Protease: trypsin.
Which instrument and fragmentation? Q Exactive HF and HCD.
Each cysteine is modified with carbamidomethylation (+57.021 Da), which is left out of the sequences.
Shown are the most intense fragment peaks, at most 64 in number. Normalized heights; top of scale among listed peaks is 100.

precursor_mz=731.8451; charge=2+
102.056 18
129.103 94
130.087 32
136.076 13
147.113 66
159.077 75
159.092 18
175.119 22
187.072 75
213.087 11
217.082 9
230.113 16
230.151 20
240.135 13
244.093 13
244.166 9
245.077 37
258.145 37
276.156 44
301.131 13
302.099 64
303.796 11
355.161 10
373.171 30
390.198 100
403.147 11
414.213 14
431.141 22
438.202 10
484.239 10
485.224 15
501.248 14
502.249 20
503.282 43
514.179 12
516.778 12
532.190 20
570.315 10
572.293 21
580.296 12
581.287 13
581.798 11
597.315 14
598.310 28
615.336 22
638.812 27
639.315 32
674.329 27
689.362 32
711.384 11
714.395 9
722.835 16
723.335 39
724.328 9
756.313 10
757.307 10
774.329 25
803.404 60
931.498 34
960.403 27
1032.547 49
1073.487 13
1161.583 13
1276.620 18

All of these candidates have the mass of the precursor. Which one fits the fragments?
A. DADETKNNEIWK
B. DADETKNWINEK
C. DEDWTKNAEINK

Candidate B.

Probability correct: 99%
What each peak is:
- y1, 147.113
- y2, 276.156
- y3, 390.198
- y4, 503.282
- y5, 689.362
- y6, 803.404
- y7, 931.498
- y8, 1032.547
- y8++, 516.778
- y9, 1161.583
- y10, 1276.620
- y10++, 638.812
- y11++, 674.329
- b2, 187.072
- b3, 302.099
- b4, 431.141
- b5, 532.190
- b7, 774.329
- b8, 960.403
- b9, 1073.487
- y1-H2O, 129.103
- y1-NH3, 130.087
- y2-H2O, 258.145
- y3-NH3, 373.171
- y9-H2O++, 572.293
- b5-H2O, 514.179
- b7-H2O, 756.313
- b7-NH3, 757.307
- a2, 159.077
- a4, 403.147
- parent-H2O++, 722.835
- parent-NH3++, 723.335
- int(DE-CO), 217.082
- int(TK), 230.151
- int(NE), 244.093
- int(DE), 245.077
- int(NW), 301.131
- int(NWI), 414.213
- E immonium, 102.056
- W immonium, 159.092
- y10++ iso1, 639.315